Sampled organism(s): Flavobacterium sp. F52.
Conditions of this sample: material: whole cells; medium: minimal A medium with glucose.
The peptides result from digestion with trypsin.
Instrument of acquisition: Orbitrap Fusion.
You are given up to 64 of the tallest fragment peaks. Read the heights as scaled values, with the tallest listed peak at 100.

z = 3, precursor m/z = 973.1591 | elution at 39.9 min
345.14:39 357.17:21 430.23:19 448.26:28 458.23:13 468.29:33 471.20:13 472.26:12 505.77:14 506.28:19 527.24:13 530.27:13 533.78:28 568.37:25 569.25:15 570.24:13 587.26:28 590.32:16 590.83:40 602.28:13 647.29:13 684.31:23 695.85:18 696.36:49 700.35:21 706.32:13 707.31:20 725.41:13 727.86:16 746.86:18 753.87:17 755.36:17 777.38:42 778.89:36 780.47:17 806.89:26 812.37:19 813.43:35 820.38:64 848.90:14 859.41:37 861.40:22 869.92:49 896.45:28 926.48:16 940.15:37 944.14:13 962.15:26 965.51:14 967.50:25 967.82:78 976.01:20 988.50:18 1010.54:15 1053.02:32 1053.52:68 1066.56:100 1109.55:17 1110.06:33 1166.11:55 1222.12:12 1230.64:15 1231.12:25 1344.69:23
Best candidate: TENIEILMNHDTVEVLGDNNVVHAIK
Probability: 0.90
Modifications: none; Formula: C125H205N35O43S; Mass error: -3.3 ppm; Matched intensity: 49%; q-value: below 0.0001
Peak labels:
b3: 345.14
a4: 430.23
b4: 458.23
y4: 468.29
y10++: 533.78
b5-H2O: 569.25
b5-NH3: 570.24
b5: 587.26
y11++: 590.32
b11-NH3++: 647.29
b6: 700.35
b12++: 706.32
b13-H2O++: 746.86
y7: 780.47
b7: 813.43
b14++: 820.38
b15-NH3++: 861.40
b15++: 869.92
b16++: 926.48
precursor-NH3+++: 967.50
y19++: 1053.02
y19++ M+1: 1053.52
y10: 1066.56
y20++: 1109.55
y20++ M+1: 1110.06
y21++: 1166.11
y22-NH3++: 1222.12
y22++: 1230.64